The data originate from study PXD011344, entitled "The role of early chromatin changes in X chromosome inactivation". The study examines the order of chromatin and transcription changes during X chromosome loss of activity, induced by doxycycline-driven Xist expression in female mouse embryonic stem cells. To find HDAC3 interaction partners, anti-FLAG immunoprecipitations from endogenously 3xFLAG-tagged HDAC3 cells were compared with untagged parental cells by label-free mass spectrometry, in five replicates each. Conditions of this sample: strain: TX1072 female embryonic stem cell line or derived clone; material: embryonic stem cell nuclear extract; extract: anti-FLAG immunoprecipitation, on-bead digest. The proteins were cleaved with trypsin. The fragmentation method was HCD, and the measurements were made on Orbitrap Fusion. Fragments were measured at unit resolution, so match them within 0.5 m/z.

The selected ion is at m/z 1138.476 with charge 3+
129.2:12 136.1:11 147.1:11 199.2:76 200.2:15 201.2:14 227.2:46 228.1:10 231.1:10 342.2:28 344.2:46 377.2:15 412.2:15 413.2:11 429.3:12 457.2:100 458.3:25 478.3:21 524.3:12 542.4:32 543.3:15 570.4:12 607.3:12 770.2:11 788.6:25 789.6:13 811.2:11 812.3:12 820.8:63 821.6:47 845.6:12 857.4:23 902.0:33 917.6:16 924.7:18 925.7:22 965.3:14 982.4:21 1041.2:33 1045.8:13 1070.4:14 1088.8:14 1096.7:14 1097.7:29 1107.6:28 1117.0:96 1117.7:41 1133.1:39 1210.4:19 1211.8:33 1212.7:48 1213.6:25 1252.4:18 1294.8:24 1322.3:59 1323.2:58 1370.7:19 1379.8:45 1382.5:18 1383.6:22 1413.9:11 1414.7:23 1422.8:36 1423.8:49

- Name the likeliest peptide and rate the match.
  LLDDISNGYDDTEDGGHTLGDCSYSYETTEK
Est. probability: 99%

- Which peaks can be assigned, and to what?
    129.2 y_1-18
  136.1 Y immonium
  147.1 y_1
  199.2 a_2
  227.2 b_2
  342.2 b_3
  377.2 y_3
  429.3 y_7(2+) or a_4
  457.2 b_4
  458.3 b_4+i
  478.3 y_4
  542.4 a_5
  570.4 b_5
  607.3 y_5
  770.2 y_21(3+) or y_6
  812.3 b_15(2+)
  857.4 y_7
  924.7 y_17(2+)
  1107.6 y_9
  1210.4 y_10
  1211.8 y_22(2+)
  1322.3 y_24(2+) or b_25(2+)
  1382.5 y_12
  1422.8 y_26(2+)